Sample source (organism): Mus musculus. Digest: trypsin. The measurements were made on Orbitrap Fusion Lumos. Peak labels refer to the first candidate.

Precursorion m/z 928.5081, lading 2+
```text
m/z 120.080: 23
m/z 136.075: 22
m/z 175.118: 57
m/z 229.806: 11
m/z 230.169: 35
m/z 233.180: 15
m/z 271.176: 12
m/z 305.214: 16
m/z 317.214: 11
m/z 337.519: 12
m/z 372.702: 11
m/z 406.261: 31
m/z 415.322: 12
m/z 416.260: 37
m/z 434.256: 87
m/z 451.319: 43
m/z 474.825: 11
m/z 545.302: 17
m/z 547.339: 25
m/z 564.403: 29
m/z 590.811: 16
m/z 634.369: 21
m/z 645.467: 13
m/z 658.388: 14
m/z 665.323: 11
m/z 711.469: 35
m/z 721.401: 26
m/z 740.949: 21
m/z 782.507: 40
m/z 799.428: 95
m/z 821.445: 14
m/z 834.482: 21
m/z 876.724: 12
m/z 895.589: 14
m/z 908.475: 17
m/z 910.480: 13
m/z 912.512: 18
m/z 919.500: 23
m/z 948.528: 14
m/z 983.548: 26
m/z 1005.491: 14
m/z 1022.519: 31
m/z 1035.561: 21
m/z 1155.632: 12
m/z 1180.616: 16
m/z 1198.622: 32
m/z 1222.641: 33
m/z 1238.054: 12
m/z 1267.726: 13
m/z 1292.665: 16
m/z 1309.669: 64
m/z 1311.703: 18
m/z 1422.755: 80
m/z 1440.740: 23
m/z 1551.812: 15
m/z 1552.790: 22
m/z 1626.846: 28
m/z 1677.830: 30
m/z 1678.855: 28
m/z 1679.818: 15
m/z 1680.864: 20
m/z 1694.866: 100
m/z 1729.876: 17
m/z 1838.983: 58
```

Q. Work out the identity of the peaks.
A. 136.075 imm. Y; 175.118 y1+; 271.176 y2-NH3+; 305.214 tag ion; 406.261 a1+; 416.260 y3+; 434.256 b1+; 545.302 y4+; 547.339 b2+; 634.369 b3+; 658.388 y5+; 721.401 b4+; 821.445 y6+; 834.482 b5+; 908.475 y7+; 919.500 p-H2O++; 948.528 b6+; 1005.491 y8-NH3+; 1022.519 y8+; 1035.561 b7+; 1180.616 b8-H2O+; 1198.622 b8+; 1222.641 y10+; 1309.669 y11+; 1311.703 b9+; 1422.755 y12+; 1440.740 b10+

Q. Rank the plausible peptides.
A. [TMTpro]-ELSSLNSYLEQLR (0.99)

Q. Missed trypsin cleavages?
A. No missed sites.

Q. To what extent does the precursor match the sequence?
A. The deviation from the calculated m/z of 928.5079 is +0.3 ppm.

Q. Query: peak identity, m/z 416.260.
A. m/z 416.260 is due to y3+, that is, the last 3 residues (QLR), charge 1+.